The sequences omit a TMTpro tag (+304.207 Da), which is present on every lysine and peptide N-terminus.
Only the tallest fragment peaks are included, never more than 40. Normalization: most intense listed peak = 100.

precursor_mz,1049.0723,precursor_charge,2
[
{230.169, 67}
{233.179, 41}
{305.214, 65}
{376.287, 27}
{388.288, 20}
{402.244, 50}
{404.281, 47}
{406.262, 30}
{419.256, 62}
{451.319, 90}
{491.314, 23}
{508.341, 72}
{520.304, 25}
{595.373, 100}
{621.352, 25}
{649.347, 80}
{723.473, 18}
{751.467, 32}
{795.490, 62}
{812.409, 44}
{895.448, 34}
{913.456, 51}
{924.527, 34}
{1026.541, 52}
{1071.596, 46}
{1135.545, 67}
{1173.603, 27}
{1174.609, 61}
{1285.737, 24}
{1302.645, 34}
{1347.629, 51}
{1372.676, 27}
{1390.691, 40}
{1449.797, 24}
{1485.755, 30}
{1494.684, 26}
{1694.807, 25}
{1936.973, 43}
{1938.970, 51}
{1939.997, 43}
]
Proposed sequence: NTEYTLFESISGK - high
Calculated mass: 2096.1287 Da
Backbone bonds with an ion: 11 of 12
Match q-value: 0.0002
Taxon: Mus musculus
Stretches of unproven order: S9-I10
Annotated peaks:
m/z 305.214: whole tag
m/z 419.256: b(1)
m/z 451.319: y(1)
m/z 491.314: y(2)-17
m/z 508.341: y(2)
m/z 520.304: b(2)
m/z 595.373: y(3)
m/z 621.352: a(3)
m/z 649.347: b(3)
m/z 795.490: y(5)
m/z 812.409: b(4)
m/z 895.448: b(5)-18
m/z 913.456: b(5)
m/z 924.527: y(6)
m/z 1026.541: b(6)
m/z 1071.596: y(7)
m/z 1173.603: b(7)
m/z 1285.737: y(9)
m/z 1302.645: b(8)

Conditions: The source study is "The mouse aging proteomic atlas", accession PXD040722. Source organism: Mus musculus. Proteins were proteolysed with trypsin. The instrument was Orbitrap Fusion Lumos.